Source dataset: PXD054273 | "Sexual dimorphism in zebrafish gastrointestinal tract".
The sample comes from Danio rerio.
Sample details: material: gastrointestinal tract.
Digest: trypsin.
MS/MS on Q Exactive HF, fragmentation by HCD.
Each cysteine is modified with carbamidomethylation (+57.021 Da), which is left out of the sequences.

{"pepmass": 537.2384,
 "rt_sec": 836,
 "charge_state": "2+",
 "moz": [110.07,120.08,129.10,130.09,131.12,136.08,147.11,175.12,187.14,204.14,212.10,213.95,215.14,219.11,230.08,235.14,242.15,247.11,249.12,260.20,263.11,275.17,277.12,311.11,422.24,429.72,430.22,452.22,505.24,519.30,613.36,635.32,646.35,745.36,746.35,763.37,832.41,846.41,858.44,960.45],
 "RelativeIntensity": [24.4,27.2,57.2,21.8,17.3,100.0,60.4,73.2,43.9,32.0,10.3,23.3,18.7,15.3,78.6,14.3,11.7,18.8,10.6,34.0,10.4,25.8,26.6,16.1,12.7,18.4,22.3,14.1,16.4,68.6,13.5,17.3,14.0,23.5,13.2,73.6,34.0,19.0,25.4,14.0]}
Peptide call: YM[+15.9949]QELW[+31.9898]R
P(correct): 0.85
Modifications: oxidation on M2 and dioxidation on W6
Elemental formula: C47H68N12O15S
Share of listed intensity explained: 32%
Bond coverage: 3 of 6
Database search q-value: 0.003
Protein's organism: Danio rerio
Neutral mass: 1072.462 Da
Residues whose order the peaks leave open: Y1-M2, E4-W6
Matched peaks:
136.08: immonium Y
175.12: y1
247.11: b2-CH4SO
311.11: b2
505.24: precursor-CH4SO(2+)
635.32: y4
745.36: y5-H2O
746.35: y5-NH3
763.37: y5
846.41: y6-CH4SO